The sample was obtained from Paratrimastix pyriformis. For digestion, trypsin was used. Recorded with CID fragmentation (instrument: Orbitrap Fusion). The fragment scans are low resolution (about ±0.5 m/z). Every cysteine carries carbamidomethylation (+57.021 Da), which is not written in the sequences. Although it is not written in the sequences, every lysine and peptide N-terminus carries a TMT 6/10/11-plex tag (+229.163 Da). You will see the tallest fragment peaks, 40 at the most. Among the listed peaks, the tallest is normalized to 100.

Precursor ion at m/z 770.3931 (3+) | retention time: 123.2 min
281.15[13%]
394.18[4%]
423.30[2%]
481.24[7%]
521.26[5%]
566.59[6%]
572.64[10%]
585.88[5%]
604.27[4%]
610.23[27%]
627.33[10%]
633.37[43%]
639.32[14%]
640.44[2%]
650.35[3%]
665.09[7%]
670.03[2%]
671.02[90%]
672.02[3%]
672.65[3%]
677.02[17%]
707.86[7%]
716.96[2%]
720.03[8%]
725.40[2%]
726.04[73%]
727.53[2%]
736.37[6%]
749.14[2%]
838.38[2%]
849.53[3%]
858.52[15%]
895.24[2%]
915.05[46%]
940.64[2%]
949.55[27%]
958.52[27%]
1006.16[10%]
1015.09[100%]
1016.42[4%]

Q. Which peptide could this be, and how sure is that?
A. KEEPVEEDGPM(+15.99)LSLFD (prob. 0.99)

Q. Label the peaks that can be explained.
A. 1015.09 = b14^2 | 915.05 = b12^2 | 949.55 = b13-18^2 | 958.52 = b13^2 | 858.52 = b11^2 | 281.15 = y2 | 1006.16 = b14-18^2 | 481.24 = y4 | 707.86 = b8^2 | 736.37 = b9^2 | 521.26 = b5^2 | 585.88 = b6^2 | 394.18 = y3 | 650.35 = b7^2 | 849.53 = b11-18^2 | 727.53 = b9-18^2 | 423.30 = b3^2 | 838.38 = y7

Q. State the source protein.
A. Large subunit ribosomal protein LP2 (PAPYR_6855, A0ABQ8UFR8), residues 170 to 185.